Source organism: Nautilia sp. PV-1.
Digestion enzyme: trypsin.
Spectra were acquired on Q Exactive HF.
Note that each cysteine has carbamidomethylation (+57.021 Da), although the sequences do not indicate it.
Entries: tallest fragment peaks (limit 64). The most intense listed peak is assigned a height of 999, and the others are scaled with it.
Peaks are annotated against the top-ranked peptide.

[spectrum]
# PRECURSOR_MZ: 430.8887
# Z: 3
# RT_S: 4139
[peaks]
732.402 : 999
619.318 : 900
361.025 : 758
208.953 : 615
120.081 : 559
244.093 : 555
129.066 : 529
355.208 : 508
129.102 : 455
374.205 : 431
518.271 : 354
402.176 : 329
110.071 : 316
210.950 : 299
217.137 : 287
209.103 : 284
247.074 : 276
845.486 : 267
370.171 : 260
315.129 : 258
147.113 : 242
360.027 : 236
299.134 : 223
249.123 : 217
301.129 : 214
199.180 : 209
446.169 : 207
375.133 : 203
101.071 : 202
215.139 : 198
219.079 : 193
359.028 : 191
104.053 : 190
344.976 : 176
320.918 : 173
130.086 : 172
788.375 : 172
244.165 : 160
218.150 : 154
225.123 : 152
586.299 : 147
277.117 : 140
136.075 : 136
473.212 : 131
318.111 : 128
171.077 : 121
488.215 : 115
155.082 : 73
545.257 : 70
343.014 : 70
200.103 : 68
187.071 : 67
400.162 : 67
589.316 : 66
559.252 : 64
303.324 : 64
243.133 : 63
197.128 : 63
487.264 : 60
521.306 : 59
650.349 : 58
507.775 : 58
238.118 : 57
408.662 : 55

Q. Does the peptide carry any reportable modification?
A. None to report.

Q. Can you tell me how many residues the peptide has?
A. 12 amino acid residues.

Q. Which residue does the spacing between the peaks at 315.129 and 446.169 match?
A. Between the peaks lies a gap of 131.040, matching methionine (M), for which the residue mass is 131.040.

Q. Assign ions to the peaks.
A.
147.113 y1
218.150 y2
355.208 y3
518.271 y4
619.318 y5
732.402 y6
845.486 y7
129.066 b2
200.103 b3
315.129 b4
446.169 b5
559.252 b6
129.102 y1-H2O
130.086 y1-NH3
101.071 a2
244.093 int(GAD)
318.111 int(ADM)
375.133 int(GADM)
402.176 int(TYH)
473.212 int(TYHA)
104.053 imm. M
110.071 imm. H
136.075 imm. Y

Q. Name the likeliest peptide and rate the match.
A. {"AGADMIITYHAK": "firm"}

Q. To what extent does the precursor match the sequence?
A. The calculated m/z is 430.8885, so the error is +0.4 ppm.

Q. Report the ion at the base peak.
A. m/z 732.402 is assigned as y6, that is, the last 6 residues (ITYHAK), charge 1+.